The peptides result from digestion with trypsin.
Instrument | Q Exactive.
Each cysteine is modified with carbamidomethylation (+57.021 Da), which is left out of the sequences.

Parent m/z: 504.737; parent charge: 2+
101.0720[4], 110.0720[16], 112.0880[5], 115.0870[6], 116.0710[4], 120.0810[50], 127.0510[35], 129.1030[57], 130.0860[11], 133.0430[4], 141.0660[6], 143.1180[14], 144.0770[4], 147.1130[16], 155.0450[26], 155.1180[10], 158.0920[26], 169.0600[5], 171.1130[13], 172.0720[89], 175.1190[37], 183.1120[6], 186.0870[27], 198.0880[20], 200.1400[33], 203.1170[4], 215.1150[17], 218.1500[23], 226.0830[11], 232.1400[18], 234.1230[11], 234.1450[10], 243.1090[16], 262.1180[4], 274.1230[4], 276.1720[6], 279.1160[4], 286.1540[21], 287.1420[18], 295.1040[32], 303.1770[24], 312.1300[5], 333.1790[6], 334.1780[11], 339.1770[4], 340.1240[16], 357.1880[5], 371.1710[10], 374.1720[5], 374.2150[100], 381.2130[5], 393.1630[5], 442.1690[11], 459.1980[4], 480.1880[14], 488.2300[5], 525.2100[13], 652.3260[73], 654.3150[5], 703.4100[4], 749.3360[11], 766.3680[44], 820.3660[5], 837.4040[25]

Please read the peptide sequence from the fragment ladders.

The precursor's neutral mass is 1007.459 Da, given m/z 504.737 and charge 2+.

y ions: C-terminus first, starting mass water plus a proton (19.018):
y1 175.1190: +156.1012 = R
y2 232.1400: +57.0210 = G
y3 303.1770: +71.0370 = A
y4 374.2150: +71.0380 = A
y6 652.3260: +278.1110 = a gap (could be F + M, in either order)
y7 766.3680: +114.0420 = N
y8 837.4040: +71.0360 = A
Last y -> MH+ (whole peptide): 171.06 = a gap (could be G + N, in either order)

The b series is read from the N-terminus and starts from a proton (1.007):
b2 172.0720: +171.0647 = a gap (could be G + N, in either order)
b3 243.1090: +71.0370 = A

Result: [171.0647 Da]AN[278.1110 Da]AAGR, incomplete where a mass is shown.

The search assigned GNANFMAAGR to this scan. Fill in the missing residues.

171.0647: GN, 171.064 by calculation
278.1110: FM, 278.109 by calculation
The whole peptide comes to 1007.461 Da, against 1007.459 measured.

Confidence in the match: secure
Fragment ions:
mz,ion
175.1190,y1
232.1400,y2
303.1770,y3
374.2150,y4
652.3260,y6
766.3680,y7
837.4040,y8
172.0720,b2
243.1090,b3
158.0920,y1-NH3
286.1540,y3-NH3
357.1880,y4-NH3
488.2300,y5-NH3
749.3360,y7-NH3
155.0450,b2-NH3
226.0830,b3-NH3
340.1240,b4-NH3
144.0770,a2
215.1150,a3
186.0870,internal NA
234.1230,internal NF-CO
262.1180,internal NF
274.1230,internal MAA
279.1160,internal FM
112.0880,imm(R-NH3)
120.0810,imm(F)